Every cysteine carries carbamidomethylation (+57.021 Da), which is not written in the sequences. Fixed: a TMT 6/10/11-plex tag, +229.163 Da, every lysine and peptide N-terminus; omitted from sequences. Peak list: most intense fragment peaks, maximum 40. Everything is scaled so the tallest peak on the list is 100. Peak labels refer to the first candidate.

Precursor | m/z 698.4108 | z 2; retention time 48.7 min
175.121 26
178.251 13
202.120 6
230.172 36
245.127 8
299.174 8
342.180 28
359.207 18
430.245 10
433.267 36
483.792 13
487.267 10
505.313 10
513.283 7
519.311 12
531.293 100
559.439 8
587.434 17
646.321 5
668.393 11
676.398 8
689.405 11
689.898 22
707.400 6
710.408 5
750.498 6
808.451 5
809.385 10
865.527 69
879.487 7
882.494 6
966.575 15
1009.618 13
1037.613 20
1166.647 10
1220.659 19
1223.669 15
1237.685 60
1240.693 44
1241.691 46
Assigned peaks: y1 (175.121); tag ion (230.172); y2-NH3 (245.127); y3-NH3 (342.180); y3 (359.207); y4 (430.245); b4²⁺ (483.792); y5-H2O (513.283); b5²⁺ (519.311); y5 (531.293); a1 (559.439); b1 (587.434); y6 (646.321); prec-H2O²⁺ (689.405); prec-NH3²⁺ (689.898); b2 (750.498); y7 (809.385); b3 (865.527); b4 (966.575); a5 (1009.618); b5 (1037.613)
Best candidate: KYDTAPSR
Conf.: secure, 99%
Alternatives: none
Modified residues: only the fixed ones
Molecular formula: C56[13C]8H104N14[15N]2O18
Calculated mass: 1394.7924 Da
Precursor error: +10.5 ppm
Bonds covered: 6 of 7
From protein: Stage 0 sporulation protein A homolog (Dhaf_3021, B8FZY3)
Neutral mass: 1394.807 Da
Order not shown by the fragments: P6-S7

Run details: Source species: Desulfitobacterium hafniense DCB-2. Recorded for this sample: strain: DCB-2; material: cells; extract: OFF-Gel peptide fraction; fraction: 12. enzyme=trypsin. Instrument: Orbitrap Fusion Lumos (fragmentation by HCD).